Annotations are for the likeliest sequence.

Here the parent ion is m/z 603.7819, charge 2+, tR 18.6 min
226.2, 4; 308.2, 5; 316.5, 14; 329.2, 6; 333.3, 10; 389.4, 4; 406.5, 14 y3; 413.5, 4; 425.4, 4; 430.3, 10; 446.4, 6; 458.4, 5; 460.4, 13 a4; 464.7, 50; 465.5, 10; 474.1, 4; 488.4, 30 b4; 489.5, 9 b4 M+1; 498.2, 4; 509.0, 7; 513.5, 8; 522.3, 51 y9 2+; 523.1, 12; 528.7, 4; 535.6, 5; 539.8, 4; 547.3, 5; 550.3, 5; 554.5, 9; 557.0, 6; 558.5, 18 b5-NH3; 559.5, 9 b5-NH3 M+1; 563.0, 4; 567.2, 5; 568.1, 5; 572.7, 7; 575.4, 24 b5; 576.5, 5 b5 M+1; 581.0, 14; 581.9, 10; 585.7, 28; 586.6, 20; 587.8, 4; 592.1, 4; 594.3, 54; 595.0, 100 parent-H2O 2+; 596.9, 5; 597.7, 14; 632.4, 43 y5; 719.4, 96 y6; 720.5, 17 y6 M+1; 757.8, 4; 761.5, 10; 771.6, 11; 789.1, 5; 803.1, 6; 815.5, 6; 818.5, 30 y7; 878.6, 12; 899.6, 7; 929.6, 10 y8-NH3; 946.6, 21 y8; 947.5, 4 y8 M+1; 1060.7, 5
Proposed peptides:
1. YPQVSPEC[Carbamidomethyl]AR 99%
Modifications: carbamidomethylation on C8
Intensity explained: 53%
Bond coverage: 6 of 9
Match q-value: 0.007
Measured neutral mass: 1205.549 Da
Residues the ladder does not order: P6-E7, C8-R10

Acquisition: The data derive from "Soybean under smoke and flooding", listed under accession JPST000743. The sample was digested using trypsin. The mass spectrometer was LTQ Orbitrap. Fragment m/z values are accurate only to about 0.5.